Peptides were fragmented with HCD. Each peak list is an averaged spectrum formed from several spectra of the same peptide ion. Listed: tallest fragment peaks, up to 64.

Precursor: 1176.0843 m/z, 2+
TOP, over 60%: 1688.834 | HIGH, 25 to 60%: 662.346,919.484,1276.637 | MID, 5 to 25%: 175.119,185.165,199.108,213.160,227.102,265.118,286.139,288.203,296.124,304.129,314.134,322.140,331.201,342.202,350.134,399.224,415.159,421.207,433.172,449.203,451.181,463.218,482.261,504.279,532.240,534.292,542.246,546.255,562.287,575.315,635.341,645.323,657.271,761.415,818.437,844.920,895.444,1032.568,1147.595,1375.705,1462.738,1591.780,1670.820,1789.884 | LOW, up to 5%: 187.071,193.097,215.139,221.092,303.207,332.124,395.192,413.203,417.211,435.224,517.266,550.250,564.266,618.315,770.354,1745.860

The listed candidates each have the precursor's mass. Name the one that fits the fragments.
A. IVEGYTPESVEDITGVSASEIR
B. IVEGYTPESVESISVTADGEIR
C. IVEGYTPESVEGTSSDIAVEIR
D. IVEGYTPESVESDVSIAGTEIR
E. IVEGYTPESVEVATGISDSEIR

Result: A, IVEGYTPESVEDITGVSASEIR. Matched b and y ions: 22 for A, 15 for B, 15 for C, 16 for D and 16 for E.

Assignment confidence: 99%
Interpreted peaks: 175.119 = y1, 185.165 = a2, 187.071 = int(EG), 193.097 = int(GY-CO), 199.108 = int(TP), 213.160 = b2, 215.139 = int(IT), 221.092 = int(GY), 227.102 = int(PE), 265.118 = int(YT), 286.139 = int(VEG), 288.203 = y2, 296.124 = int(PES-H2O), 304.129 = int(GYT-H2O), 314.134 = int(PES), 322.140 = int(GYT), 332.124 = int(EGY-H2O), 342.202 = b3, 350.134 = int(EGY), 399.224 = b4, 413.203 = int(PESV), 449.203 = int(VEGY), 451.181 = int(EGYT), 504.279 = y4, 534.292 = a5, 542.246 = int(PESVE), 562.287 = b5, 575.315 = y5, 645.323 = b6-H2O, 657.271 = int(PESVED), 662.346 = y6, 761.415 = y7, 818.437 = y8, 844.920 = y16++, 895.444 = y17++, 919.484 = y9, 1032.568 = y10, 1147.595 = y11, 1276.637 = y12, 1375.705 = y13, 1462.738 = y14, 1591.780 = y15, 1670.820 = y16-H2O, 1688.834 = y16, 1789.884 = y17